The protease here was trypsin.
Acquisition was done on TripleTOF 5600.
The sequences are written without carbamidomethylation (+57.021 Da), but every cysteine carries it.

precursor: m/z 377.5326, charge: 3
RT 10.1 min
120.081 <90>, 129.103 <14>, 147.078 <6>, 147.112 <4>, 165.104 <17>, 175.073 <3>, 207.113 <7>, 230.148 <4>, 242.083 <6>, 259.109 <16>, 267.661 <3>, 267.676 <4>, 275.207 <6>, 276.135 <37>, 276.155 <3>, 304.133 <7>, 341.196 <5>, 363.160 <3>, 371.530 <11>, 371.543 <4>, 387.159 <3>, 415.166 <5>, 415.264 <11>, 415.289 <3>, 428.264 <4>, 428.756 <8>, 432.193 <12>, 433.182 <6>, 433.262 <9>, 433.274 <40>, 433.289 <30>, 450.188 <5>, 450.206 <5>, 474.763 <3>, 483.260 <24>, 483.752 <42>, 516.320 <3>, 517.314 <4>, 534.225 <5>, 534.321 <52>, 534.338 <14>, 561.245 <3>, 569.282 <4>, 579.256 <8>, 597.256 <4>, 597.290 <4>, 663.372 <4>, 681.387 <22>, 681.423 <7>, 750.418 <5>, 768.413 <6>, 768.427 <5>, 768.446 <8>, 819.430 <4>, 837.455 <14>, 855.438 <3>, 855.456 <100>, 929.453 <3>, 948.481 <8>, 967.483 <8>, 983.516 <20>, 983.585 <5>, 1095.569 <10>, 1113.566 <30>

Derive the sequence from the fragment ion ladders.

A neutral mass of 1129.576 Da follows from the precursor at m/z 377.5326 with charge 3+.

The y ladder begins at 19.018 (water plus a proton) and is read from the C-terminus:
y1 147.112: +128.094 = K
y2 275.207: +128.095 = K
y4 433.274: +158.067 = a mass that would fit A + S, or G + T
y5 534.321: +101.047 = T
y6 681.387: +147.066 = F
y7 768.427: +87.040 = S
y8 855.456: +87.029 = S
y9 983.516: +128.060 = Q
Taking the last y ion from MH+ leaves 147.07 = F

The b ladder begins at 1.007 (a proton) and is read from the N-terminus:
b2 276.135: +275.128 = a mass that would fit F + Q, or K + M(+15.99)
b3 363.160: +87.025 = S
b4 450.206: +87.046 = S
b5 597.256: +147.050 = F

So far the sequence reads FQSSFT(158.067 Da)KK, with masses in place of the unread parts.

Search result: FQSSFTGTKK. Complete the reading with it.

158.067 Da is GT, whose residues add up to 158.069.
Calculated mass 1129.577 Da; observed 1129.576 Da.

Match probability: 0.99
What each peak is:
ion	m/z
F immonium	120.081
y1-H2O	129.103
y1	147.112
internal TK	230.148
b2-NH3	259.109
y5++	267.661
y2	275.207
b2	276.135
y6++	341.196
b3	363.160
prec-H2O+++	371.530
y4-H2O	415.264
b4-H2O	432.193
y4	433.274
b4	450.206
y9-H2O++	483.260
y9-NH3++	483.752
y5-H2O	516.320
y5	534.321
b5-H2O	579.256
b5	597.256
y6-H2O	663.372
y6	681.387
y7-H2O	750.418
y7	768.427
y8-H2O	837.455
y8	855.456
y9	983.516